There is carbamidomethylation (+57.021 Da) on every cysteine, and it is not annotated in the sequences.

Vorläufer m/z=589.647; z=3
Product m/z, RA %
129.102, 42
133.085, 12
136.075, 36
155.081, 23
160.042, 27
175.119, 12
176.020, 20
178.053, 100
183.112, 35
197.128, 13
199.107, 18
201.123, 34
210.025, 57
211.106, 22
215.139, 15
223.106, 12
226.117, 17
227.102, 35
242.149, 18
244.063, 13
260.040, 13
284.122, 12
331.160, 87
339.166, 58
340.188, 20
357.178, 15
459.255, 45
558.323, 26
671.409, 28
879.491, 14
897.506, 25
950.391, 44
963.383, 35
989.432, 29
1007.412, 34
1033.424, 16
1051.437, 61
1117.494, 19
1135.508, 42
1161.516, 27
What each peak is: 331.160: y(4), 459.255: y(5) +K, 558.323: y(6) +V, 671.409: y(7) +L, 897.506: y(9) +PE, 357.178: b(3) +EVQ, 879.491: y(9)-H2O, 211.106: b(2)-H2O, 339.166: b(3)-H2O, 201.123: a(2), 226.117: internal PGA, 284.122: internal GPE, 340.188: internal PEL
Sequence: EVQLQQSGPELVKPGAS (0.90)
PTMs: none
Elemental formula: C76H127N21O27
Calculated monoisotopic mass: 1765.9210 Da
Share of listed intensity explained: 33%
Bond coverage: 6 of 16
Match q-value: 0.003
Observed mass: 1765.919 Da
Residues whose order the peaks leave open: E1-Q3, L4-G8, P9-E10, P14-S17

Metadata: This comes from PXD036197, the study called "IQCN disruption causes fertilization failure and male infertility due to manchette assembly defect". Sample species: Mus musculus. Peptides were generated by digestion with trypsin. Spectra from Q Exactive HF. Peaks come from MaxQuant's processed lists, in which most multiply charged fragments are given as 1+.